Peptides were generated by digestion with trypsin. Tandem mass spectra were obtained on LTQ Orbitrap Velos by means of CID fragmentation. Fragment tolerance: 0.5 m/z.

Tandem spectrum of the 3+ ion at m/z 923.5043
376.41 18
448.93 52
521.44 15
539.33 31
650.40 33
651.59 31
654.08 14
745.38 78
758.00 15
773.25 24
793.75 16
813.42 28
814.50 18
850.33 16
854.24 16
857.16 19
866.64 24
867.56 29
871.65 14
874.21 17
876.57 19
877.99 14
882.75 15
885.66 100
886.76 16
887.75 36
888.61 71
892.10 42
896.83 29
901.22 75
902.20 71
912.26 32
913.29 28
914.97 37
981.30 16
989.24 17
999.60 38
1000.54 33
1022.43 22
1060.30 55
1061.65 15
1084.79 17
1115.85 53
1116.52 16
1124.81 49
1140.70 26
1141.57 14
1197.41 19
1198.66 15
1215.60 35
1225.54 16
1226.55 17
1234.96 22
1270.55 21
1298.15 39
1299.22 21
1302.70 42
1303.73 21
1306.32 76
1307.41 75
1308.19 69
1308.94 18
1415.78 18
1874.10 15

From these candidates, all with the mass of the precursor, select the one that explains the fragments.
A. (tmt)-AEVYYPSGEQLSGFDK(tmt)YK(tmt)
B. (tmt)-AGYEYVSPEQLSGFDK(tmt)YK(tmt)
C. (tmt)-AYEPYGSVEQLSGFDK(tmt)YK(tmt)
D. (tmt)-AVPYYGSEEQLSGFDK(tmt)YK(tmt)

B, (tmt)-AGYEYVSPEQLSGFDK(tmt)YK(tmt). Matched b and y fragment ions: 12 for A, 20 for B, 13 for C and 13 for D.

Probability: 99%
Explained peaks:
376.41,y1
448.93,y3++
521.44,b3 or y2-H2O
539.33,y2
650.40,b4
813.42,b5
814.50,b5 isotope
876.57,y11-H2O++
885.66,y11++
912.26,b6
999.60,b7
1060.30,y14++
1115.85,b16++
1124.81,y15++
1140.70,y5-H2O
1141.57,y5-H2O isotope
1197.41,b17++ or y16-H2O++
1198.66,y6-NH3
1215.60,y6
1225.54,b9
1234.96,y17++
1302.70,y7
1303.73,y7 isotope
1415.78,y8